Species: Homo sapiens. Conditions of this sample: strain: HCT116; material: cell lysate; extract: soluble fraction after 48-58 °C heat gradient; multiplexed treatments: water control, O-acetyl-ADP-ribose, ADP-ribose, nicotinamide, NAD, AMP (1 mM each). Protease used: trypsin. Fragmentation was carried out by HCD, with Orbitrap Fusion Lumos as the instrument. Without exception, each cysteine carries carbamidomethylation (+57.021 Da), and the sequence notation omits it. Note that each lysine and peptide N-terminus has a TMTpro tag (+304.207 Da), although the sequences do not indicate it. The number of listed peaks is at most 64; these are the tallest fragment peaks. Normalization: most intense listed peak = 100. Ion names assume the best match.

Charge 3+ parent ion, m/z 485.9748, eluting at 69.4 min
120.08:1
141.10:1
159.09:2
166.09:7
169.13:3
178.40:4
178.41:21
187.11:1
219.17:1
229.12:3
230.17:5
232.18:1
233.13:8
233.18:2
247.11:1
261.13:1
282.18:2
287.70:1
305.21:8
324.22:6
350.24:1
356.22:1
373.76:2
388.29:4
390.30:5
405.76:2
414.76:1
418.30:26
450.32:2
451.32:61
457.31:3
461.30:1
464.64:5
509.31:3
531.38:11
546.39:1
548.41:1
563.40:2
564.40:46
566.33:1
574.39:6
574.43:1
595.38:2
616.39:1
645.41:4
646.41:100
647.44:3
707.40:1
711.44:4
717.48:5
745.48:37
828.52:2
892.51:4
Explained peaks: y1 451.32; y2 564.40; y3 711.44; y3²⁺ 356.22; y4²⁺ 405.76; b1 418.30; b2 531.38; b3 646.41; b4 745.48; b5 892.51; y2-H2O 546.39; y3-CH4SO 647.44; y3-CH4SO²⁺ 324.22; y4-CH4SO²⁺ 373.76; b5-CH4SO 828.52; a1 390.30; a4 717.48; prec-CH4SO³⁺ 464.64; int. LD 229.12; int. M(ox)L-CO 233.13; int. VM(ox) 247.11; int. M(ox)L 261.13; cleaved tag 305.21
Potential peptides:
  ILDVM(ox)LK (prob. 0.99)
Chemical formula: C54[13C]14H120N10[15N]4O17S; Precursor error: -0.1 ppm; Intensity explained: 80%; Backbone bonds with an ion: 6 of 6; Taxon: Homo sapiens; Neutral mass: 1454.903 Da; Residues whose order the peaks leave open: none